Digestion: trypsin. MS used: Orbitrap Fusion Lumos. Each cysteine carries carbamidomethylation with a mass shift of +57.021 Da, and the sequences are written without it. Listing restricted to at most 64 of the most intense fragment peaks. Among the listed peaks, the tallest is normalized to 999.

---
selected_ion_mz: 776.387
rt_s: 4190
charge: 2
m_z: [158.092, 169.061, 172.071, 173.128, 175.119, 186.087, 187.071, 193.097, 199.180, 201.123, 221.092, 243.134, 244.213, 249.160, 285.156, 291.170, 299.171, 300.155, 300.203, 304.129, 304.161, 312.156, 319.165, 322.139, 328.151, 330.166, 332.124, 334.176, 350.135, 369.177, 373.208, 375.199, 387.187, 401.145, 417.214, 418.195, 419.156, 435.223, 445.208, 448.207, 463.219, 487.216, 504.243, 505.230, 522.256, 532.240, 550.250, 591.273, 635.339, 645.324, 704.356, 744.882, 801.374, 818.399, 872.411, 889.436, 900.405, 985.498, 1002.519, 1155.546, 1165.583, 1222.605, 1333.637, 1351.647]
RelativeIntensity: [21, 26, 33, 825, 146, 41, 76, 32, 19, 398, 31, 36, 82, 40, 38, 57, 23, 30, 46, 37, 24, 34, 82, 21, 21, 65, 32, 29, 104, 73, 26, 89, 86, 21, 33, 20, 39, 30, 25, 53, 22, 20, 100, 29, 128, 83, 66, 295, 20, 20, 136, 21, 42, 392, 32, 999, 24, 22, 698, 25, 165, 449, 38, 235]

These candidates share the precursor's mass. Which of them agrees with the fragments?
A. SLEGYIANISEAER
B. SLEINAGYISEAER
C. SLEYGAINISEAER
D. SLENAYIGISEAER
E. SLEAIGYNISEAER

Choice A, SLEGYIANISEAER. A count of matched b and y ions gives 16 for A, 10 for B, 13 for C, 10 for D and 11 for E.

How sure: 99%
Fragment annotation: {"y1": 175.119, "y2": 304.161, "y3": 375.199, "y4": 504.243, "y5": 591.273, "y6": 704.356, "y7": 818.399, "y8": 889.436, "y9": 1002.519, "y10": 1165.583, "y11": 1222.605, "y12": 1351.647, "b2": 201.123, "b3": 330.166, "b4": 387.187, "b5": 550.250, "y1-17": 158.092, "y4-17": 487.216, "y7-17": 801.374, "y8-17": 872.411, "y9-17": 985.498, "y12-18": 1333.637, "b3-18": 312.156, "b4-18": 369.177, "b5-18": 532.240, "b6-18": 645.324, "a2": 173.128, "a5": 522.256, "int(EG-18)": 169.061, "int(AN)": 186.087, "int(EG)": 187.071, "int(GY-28)": 193.097, "int(GY)": 221.092, "int(LE)": 243.134, "int(IAN)": 299.171, "int(LEG)": 300.155, "int(EGY-18)": 332.124, "int(GYI)": 334.176, "int(EGY)": 350.135, "int(LEGY)": 463.219}